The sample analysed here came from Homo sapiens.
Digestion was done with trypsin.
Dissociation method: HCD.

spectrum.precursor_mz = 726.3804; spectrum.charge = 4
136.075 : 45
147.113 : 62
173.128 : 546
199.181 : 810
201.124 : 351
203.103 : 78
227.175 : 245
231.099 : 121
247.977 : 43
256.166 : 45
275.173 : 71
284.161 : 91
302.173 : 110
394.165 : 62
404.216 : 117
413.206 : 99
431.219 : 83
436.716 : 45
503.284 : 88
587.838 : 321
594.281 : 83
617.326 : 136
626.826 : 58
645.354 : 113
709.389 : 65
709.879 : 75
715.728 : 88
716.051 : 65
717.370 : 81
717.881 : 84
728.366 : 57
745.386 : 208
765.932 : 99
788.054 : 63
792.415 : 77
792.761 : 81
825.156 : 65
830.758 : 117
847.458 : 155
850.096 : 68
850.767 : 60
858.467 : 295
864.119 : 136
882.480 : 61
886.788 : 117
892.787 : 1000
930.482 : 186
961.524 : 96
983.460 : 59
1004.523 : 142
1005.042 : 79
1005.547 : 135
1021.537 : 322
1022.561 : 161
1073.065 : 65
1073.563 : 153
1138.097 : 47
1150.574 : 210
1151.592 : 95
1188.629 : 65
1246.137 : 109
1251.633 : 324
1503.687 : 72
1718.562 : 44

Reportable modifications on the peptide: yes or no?
Yes, the peptide carries deamidation on N15.

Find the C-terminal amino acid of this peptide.
Lysine, written K.

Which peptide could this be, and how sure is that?
* LISVDTEHSNIYLQN[Deamidated]GPDRIGRLYK - 0.98

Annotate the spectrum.
y23+++	892.787
a2	199.181
y10++	587.838
b2	227.175
y24+++	930.482
y14++	847.458
y18++ isotope	1073.563
y17++	1004.523
y21+++	830.758
y11++	645.354
y13++	765.932
y20+++	792.415
y18++	1073.065
y12++	709.389
y1	147.113
imm Y	136.075